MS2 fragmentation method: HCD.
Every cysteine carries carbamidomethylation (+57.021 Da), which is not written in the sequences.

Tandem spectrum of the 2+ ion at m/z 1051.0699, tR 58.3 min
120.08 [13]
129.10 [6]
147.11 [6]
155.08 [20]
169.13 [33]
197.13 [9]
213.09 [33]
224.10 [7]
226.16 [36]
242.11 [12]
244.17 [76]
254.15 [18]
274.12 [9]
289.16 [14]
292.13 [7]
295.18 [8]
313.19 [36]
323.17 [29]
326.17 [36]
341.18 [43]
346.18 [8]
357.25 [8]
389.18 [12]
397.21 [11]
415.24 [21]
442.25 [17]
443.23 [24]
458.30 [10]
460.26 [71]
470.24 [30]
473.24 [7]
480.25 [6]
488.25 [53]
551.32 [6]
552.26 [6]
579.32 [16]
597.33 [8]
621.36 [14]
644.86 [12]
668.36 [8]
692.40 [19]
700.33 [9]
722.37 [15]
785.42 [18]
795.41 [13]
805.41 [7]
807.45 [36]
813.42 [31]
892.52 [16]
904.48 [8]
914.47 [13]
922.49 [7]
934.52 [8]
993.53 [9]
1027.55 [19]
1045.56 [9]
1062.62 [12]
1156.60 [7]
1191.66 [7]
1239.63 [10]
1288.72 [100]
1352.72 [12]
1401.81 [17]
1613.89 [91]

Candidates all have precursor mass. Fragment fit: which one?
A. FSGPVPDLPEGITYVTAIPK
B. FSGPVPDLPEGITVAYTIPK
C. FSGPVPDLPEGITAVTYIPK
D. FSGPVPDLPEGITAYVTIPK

FSGPVPDLPEGITVAYTIPK, choice B. b and y ions matched to peaks: 16 for A, 19 for B, 17 for C and 17 for D.

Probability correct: 99%
Peak assignments:
1288.72: y12
1613.89: y15
244.17: y2
460.26: a5
488.25: b5
341.18: int. SGPV
807.45: y15(2+)
226.16: y2-H2O
326.17: int. PDL
169.13: int. PV-CO
213.09: int. PD
813.42: b8
470.24: b5-H2O
155.08: int. GP
692.40: y6
254.15: int. GPV
785.42: a8
1401.81: y13
892.52: y8
621.36: y5
120.08: imm. F
795.41: b8-H2O
242.11: int. SGP
644.86: y12(2+)
389.18: b4
1062.62: y10
397.21: int. LPEG
458.30: y4
197.13: int. PV
274.12: b3-H2O
700.33: b7
597.33: int. PEGITV
357.25: y3
292.13: b3
1191.66: y11
224.10: int. SGP-H2O
129.10: y1-H2O
147.11: y1